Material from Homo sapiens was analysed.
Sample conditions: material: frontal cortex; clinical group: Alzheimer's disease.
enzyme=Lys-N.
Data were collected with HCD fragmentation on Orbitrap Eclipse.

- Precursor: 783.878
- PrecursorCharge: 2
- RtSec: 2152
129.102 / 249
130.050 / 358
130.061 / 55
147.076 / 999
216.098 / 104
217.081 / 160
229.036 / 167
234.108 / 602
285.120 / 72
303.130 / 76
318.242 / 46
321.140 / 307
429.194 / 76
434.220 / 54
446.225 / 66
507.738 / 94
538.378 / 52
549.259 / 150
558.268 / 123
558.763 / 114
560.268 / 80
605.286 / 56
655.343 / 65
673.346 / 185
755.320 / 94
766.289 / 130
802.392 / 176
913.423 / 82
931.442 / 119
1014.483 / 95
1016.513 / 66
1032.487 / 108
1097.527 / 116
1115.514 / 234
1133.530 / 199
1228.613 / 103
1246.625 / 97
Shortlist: {"TEKSNIEETTISSQ": 0.99}
PTMs: none
Chemical formula: C63H107N17O29
Explained intensity: 79%
Cleavages seen: 10 of 13
Protein match: Alpha-internexin (INA, Q16352)
Protein positions: 484-497
Organism: Homo sapiens
Measured neutral mass: 1565.741 Da
Peptide ends: one end was not made by the enzyme
Stretches of unproven order: T1-S4
Assignments: y1 147.076 | y2 234.108 | y3 321.140 | y4 434.220 | b4 446.225 | b5 560.268 | b6 673.346 | b7 802.392 | b8 931.442 | b9 1032.487 | b10 1133.530 | b11 1246.625 | y1-NH3 130.050 | y2-H2O 216.098 | y2-NH3 217.081 | y3-H2O 303.130 | b4-NH3 429.194 | b6-H2O 655.343 | b8-H2O 913.423 | b9-H2O 1014.483 | b9-H2O^2+ 507.738 | b10-H2O 1115.514 | b10-H2O^2+ 558.268 | b10-NH3^2+ 558.763 | b11-H2O 1228.613